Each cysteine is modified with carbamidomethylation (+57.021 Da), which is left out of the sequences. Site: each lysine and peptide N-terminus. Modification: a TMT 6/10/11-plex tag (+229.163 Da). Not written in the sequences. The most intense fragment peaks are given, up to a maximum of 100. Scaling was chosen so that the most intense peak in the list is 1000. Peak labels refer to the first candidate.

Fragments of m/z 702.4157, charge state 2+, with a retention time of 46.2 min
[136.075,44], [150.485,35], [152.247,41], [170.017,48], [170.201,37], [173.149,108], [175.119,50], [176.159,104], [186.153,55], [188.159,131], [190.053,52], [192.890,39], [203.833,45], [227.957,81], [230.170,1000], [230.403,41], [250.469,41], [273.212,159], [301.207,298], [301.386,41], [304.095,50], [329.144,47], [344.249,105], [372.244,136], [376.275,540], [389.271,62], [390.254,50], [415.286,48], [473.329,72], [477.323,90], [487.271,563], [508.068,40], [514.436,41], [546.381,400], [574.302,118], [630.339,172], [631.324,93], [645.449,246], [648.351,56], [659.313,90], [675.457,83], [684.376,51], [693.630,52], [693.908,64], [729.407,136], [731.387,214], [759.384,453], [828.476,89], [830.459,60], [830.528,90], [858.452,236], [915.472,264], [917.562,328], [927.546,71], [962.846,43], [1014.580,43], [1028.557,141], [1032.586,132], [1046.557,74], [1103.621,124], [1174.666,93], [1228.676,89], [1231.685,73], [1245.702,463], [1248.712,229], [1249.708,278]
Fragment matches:
mz,ion
376.275,y1 +K
546.381,y3 +GL
645.449,y4 +V
830.528,y6 +GQ
917.562,y7 +S
1032.586,y8 +D
1103.621,y9 +A
301.207,b1 +A
372.244,b2 +A
487.271,b3 +D
574.302,b4 +S
631.324,b5 +G
759.384,b6 +Q
858.452,b7 +V
915.472,b8 +G
1028.557,b9 +L
1014.580,y8-H2O
273.212,a1
344.249,a2
731.387,a6
830.459,a7
693.908,p-NH3++
230.170,whole tag
Candidate: AADSGQVGLK
ID confidence: very strong, 99%
Modifications: only the fixed ones; Formula: C55[13C]8H108N14[15N]2O19; Theoretical neutral mass: 1402.8186 Da; Precursor error: -1.2 ppm; Share of listed intensity explained: 61%; Cleavages seen: 9 of 9; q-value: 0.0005; Source protein: Citrate transport protein (sea, Q7KSQ0); Residues: 26-35; Precursor neutral mass: 1402.817 Da; Cleavage: one end was not made by the enzyme

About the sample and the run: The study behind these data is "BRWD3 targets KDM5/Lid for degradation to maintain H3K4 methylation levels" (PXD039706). Derived from Drosophila melanogaster. Experimental condition: material: embryos; time: 18-24 h after egg laying; extract: anti-HA immunoprecipitation; mixed conditions: BRWD3-HA IP and Oregon-R control IP, 3 replicates each. Protease for the digest: trypsin. MS/MS on Orbitrap Fusion, fragmentation by HCD.